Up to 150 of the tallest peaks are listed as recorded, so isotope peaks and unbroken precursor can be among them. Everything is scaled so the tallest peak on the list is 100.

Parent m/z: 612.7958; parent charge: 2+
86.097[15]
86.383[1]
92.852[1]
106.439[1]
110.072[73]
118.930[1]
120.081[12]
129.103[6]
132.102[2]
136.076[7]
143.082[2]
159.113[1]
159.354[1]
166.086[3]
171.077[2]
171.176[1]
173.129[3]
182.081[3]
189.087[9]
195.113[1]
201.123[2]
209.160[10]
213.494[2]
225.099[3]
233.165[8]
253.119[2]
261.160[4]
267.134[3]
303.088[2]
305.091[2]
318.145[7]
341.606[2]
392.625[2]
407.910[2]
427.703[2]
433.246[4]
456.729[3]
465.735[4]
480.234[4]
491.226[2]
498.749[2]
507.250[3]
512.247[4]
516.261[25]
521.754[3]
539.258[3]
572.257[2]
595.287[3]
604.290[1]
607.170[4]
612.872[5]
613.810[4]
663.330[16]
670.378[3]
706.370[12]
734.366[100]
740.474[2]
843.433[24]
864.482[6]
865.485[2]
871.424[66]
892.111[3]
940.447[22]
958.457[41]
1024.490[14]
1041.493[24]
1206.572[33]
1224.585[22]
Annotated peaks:
  166.086 y1
  267.134 y2
  491.226 y4
  516.261 b4
  663.330 b5
  734.366 b6
  871.424 b7
  958.457 b8
  427.703 b7-17(2+)
  940.447 b8-18
  1041.493 b9-18
  706.370 a6
  843.433 a7
  1224.585 parent
  171.077 ST-18 internal
  189.087 ST internal
  225.099 HS internal
  86.097 immonium L/I
  110.072 immonium H
  120.081 immonium F
Ranking:
* RMIDFAHSTF (very high)
Mods: none | Theoretical neutral mass: 1223.5757 Da | Precursor mass error: +1.1 ppm | Cleavages seen: 6 of 9 | Measured neutral mass: 1223.577 Da

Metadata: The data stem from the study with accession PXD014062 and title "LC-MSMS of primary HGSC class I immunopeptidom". This one is from Homo sapiens. The sample: material: ovarian tumor tissue; clinical group: high-grade serous ovarian carcinoma; extract: MHC class I immunoprecipitated peptides (W6/32). Protease digestion: not performed. The spectra were recorded on Q Exactive HF.